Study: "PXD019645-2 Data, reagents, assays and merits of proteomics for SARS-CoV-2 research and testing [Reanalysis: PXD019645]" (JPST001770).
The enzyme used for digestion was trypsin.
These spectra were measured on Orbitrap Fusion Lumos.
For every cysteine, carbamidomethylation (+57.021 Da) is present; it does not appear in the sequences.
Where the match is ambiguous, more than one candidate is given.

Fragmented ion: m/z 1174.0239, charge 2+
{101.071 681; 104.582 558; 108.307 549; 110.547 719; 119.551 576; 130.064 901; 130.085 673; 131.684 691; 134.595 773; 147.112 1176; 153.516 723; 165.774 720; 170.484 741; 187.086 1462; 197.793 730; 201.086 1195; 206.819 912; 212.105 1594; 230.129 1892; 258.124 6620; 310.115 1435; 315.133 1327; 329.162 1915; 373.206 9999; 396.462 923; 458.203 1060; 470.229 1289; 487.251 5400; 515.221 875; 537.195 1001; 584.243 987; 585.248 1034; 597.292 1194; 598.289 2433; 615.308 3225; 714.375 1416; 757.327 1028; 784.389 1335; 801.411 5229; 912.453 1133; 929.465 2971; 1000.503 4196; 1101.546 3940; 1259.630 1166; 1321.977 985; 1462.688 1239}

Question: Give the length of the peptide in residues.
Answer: It has 22 residues.

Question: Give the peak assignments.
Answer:
147.112 → y1 +K
373.206 → y3 +PE
487.251 → y4 +N
615.308 → y5 +Q
714.375 → y6 +V
801.411 → y7 +S
929.465 → y8 +Q
1000.503 → y9 +A
1101.546 → y10 +T
1259.630 → y12 +SA
258.124 → b2 +AW
329.162 → b3 +A
458.203 → b4 +E
757.327 → b7 +NGQ
130.085 → y1-NH3
470.229 → y4-NH3
597.292 → y5-H2O
598.289 → y5-NH3
784.389 → y7-NH3
912.453 → y8-NH3
230.129 → a2
201.086 → int AE
212.105 → int NP
101.071 → imm. Q

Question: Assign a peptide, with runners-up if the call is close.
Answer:
1. AWAENGQESDSATAQSVQNPEK (almost certain, 99%)

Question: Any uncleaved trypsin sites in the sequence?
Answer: None.

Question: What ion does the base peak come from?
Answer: At m/z 373.206: y3, corresponding to the last 3 residues (PEK), charge 1+.

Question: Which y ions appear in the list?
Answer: y1, y3, y4, y5, y6, y7, y8, y9, y10 and y12.

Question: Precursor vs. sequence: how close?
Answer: The error is -1.2 ppm relative to the theoretical m/z of 1174.0253.